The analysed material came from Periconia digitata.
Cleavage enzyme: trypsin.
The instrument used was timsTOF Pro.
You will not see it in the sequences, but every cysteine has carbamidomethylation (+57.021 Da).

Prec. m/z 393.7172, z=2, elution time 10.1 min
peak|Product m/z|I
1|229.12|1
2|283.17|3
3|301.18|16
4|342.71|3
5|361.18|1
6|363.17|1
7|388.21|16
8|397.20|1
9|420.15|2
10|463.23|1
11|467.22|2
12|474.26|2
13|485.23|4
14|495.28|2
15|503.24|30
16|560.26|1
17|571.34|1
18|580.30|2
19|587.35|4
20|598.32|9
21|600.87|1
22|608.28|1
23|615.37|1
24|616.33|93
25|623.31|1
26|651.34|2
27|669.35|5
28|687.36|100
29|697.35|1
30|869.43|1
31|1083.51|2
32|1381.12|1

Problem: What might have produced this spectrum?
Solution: VAIDSPGK
ID confidence: very high, 99%
Next best: n/a

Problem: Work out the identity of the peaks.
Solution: 283.17 is y(3)-H2O+; 301.18 is y(3)+; 388.21 is y(4)+; 485.23 is y(5)-H2O+; 503.24 is y(5)+; 598.32 is y(6)-H2O+; 616.33 is y(6)+; 669.35 is y(7)-H2O+; 687.36 is y(7)+

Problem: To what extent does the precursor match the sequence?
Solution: The expected m/z is 393.7214, making the error -10.8 ppm.

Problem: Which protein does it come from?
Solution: RRM domain-containing protein (PDIGIT_LOCUS10049, A0A9W4UMH0), residues 323 to 330.

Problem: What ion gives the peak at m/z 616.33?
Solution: The signal at m/z 616.33 corresponds to y(6)+, namely the last 6 residues (IDSPGK), charge 1+.